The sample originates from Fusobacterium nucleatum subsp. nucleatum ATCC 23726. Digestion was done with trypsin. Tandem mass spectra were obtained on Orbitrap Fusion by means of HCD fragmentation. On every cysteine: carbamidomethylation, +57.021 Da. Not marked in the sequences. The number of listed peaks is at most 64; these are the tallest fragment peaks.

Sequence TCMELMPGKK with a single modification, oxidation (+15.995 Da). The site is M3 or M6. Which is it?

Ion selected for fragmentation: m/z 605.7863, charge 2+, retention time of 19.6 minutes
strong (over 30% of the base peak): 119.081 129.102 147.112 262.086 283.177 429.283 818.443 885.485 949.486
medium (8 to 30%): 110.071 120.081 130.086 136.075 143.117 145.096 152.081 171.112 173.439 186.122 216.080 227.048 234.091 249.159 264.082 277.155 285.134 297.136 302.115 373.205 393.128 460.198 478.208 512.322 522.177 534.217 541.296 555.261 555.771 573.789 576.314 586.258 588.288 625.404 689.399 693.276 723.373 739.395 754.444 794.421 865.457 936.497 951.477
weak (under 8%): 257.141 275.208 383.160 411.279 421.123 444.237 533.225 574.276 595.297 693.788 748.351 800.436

The fragment evidence, y5 at 576.314, y6 at 689.399 and y7 at 818.443, agrees with M6 but not with M3. The modification lies on M6, hence TCMELM(+15.99)PGKK.

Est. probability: 99%
Ions assigned: 429.283 [y4], 262.086 [b2], 129.102 [y1-H2O], 885.485 [y8-CH4SO], 949.486 [y8], 283.177 [int(PGK)], 147.112 [y1], 818.443 [y7], 130.086 [y1-NH3], 234.091 [a2], 754.444 [y7-CH4SO], 689.399 [y6], 576.314 [y5], 512.322 [y5-CH4SO], 555.261 [y9++], 393.128 [b3], 573.789 [precursor-CH4SO++], 302.115 [int(M(+15.99)PG)], 625.404 [y6-CH4SO], 522.177 [b4], 275.208 [y2], 800.436 [y7-H2O], 421.123 [int(CME)]